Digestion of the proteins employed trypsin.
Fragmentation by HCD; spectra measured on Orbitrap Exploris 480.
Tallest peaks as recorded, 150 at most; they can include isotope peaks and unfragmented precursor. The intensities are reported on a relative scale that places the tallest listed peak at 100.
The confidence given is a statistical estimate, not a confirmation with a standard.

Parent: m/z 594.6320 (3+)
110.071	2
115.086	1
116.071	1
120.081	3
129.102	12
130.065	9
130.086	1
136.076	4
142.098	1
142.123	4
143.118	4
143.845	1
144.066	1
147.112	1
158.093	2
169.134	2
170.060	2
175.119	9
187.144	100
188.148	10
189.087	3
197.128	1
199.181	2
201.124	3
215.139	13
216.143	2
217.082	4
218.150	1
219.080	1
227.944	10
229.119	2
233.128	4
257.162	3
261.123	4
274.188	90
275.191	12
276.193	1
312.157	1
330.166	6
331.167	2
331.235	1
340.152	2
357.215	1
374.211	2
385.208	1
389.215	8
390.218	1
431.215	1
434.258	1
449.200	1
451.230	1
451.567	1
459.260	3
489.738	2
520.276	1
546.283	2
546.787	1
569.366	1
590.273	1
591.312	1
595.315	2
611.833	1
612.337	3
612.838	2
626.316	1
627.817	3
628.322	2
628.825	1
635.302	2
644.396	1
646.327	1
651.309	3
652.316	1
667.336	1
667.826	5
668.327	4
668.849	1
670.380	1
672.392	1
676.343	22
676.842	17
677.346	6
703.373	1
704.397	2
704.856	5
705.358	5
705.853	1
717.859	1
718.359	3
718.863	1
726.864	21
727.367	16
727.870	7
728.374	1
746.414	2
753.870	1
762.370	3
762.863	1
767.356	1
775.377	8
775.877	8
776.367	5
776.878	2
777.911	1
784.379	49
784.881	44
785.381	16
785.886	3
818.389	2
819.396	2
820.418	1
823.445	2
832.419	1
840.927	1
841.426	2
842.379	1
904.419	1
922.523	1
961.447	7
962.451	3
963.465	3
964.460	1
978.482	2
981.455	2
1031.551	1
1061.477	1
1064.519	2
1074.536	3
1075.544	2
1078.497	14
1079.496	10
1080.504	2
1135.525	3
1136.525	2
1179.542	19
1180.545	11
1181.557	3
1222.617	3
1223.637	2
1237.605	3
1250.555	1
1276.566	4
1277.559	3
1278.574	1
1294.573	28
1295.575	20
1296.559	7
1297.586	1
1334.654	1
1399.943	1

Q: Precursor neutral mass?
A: The expression (m/z − 1.00728) × 3 evaluates to 1780.874 Da.

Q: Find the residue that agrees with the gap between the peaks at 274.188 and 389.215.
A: The gap is 115.027, which matches aspartate (D), residue mass 115.027.

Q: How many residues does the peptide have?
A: Peptide length = 15 residues.

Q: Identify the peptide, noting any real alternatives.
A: TIDTPYLGNRFDDVR (99%)

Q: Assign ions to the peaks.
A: imm(F) (120.081), imm(Y) (136.076), y1-NH3 (158.093), y1 (175.119), a2 (187.144), a2 isotope (188.148), internal DT-CO (189.087), b2-H2O (197.128), internal ID-CO (201.124), b2 (215.139), b2 isotope (216.143), internal DT (217.082), internal ID (229.119), internal PY-CO (233.128), y2-NH3 (257.162), internal PY (261.123), y2 (274.188), y2 isotope (275.191), y2 2nd isotope (276.193), b3-H2O (312.157), b3 (330.166), b3 isotope (331.167), internal PYL (374.211), y3 (389.215), y3 isotope (390.218), b4 (431.215), y8++ (489.738), y9++ (546.283), y9++ isotope (546.787), y10++ (627.817), y10++ isotope (628.322), y10++ 2nd isotope (628.825), y5 (651.309), y5 isotope (652.316), y11-H2O++ (667.336), y11-NH3++ (667.826), y11-NH3++ isotope (668.327), y11++ (676.343), y11++ isotope (676.842), y11++ 2nd isotope (677.346), y12-H2O++ (717.859), y12-NH3++ (718.359), y12-NH3++ isotope (718.863), y12++ (726.864), y12++ isotope (727.367), y12++ 2nd isotope (727.870), y12++ 3rd isotope (728.374), y13-H2O++ (775.377), y13-H2O++ isotope (775.877), y13++ (784.379), y13++ isotope (784.881), y13++ 2nd isotope (785.381), y13++ 3rd isotope (785.886), y14++ (840.927), y14++ isotope (841.426), y8-NH3 (961.447), y8-NH3 isotope (962.451), y8 (978.482), y9-NH3 (1074.536), y9-NH3 isotope (1075.544), y10-NH3 (1237.605), y11-NH3 (1334.654)